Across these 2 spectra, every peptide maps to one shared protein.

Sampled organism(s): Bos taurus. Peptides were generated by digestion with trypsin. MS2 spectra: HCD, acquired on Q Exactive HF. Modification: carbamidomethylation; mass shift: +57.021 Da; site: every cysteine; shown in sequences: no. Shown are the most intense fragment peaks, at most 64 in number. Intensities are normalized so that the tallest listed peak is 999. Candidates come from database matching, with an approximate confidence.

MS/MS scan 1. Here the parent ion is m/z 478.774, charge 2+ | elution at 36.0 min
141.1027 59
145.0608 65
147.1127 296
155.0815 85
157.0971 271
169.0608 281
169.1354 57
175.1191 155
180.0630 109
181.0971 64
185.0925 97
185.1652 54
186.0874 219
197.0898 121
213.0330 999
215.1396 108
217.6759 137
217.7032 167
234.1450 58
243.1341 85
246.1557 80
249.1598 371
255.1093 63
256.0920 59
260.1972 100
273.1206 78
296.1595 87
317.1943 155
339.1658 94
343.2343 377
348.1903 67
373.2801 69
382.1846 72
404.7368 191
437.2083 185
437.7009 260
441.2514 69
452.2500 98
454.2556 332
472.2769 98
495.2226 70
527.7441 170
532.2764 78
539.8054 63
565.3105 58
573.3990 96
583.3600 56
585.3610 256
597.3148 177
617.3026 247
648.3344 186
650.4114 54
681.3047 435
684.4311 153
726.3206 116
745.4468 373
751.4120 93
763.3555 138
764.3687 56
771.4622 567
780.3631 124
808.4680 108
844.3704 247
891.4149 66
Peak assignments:
m/z 147.1127: y1
m/z 343.2343: y3
m/z 472.2769: y4
m/z 585.3610: y5
m/z 684.4311: y6
m/z 771.4622: y7
m/z 186.0874: b2
m/z 273.1206: b3
m/z 169.0608: b2-NH3
m/z 255.1093: b3-H2O
m/z 256.0920: b3-NH3
Top hit: GQSVLEPVK
Conf.: near certain
Could also be: none found
Probably co-isolated: SPPGLCNMYQDGHHAAR (4+, m/z 478.47): y1 175.1191, b2 185.0925, y2 246.1557, y3 317.1943, b4 339.1658, b5 452.2500, y4 454.2556, y6 648.3344, b7 726.3206, y7 763.3555, y8 891.4149

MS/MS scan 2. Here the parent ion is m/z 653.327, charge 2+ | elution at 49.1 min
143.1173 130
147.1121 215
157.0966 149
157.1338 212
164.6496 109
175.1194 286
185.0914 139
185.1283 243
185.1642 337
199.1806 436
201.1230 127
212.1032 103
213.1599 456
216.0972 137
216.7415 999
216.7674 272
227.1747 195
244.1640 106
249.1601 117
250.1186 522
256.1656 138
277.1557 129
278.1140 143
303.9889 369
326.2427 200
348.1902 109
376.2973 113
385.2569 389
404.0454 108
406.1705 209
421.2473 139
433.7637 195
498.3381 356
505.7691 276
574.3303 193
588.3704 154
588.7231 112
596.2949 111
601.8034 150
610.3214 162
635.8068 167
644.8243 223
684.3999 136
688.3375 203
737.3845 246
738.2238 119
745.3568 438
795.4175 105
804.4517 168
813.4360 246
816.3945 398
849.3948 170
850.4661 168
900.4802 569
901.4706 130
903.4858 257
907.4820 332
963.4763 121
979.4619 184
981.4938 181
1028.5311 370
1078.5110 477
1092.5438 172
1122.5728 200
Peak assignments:
m/z 175.1194: y1
m/z 385.2569: y3
m/z 498.3381: y4
m/z 684.3999: y6
m/z 813.4360: y7
m/z 900.4802: y8
m/z 1028.5311: y9
m/z 596.2949: y10++
m/z 278.1140: b2
m/z 406.1705: b3
m/z 505.7691: y9-H2O++
m/z 250.1186: a2
m/z 644.8243: p-NH3++
Top hit: NYQSEADIPIR
Conf.: near certain
Could also be: none found
Probably co-isolated: SPNTGLYANLEK (2+, m/z 653.84): y1 147.1121, b2 185.0914, y6 737.3845, y7 850.4661, y8 907.4820, y10 1122.5728

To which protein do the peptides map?
Zinc finger protein 638 (ZNF638, A0AAA9TB71).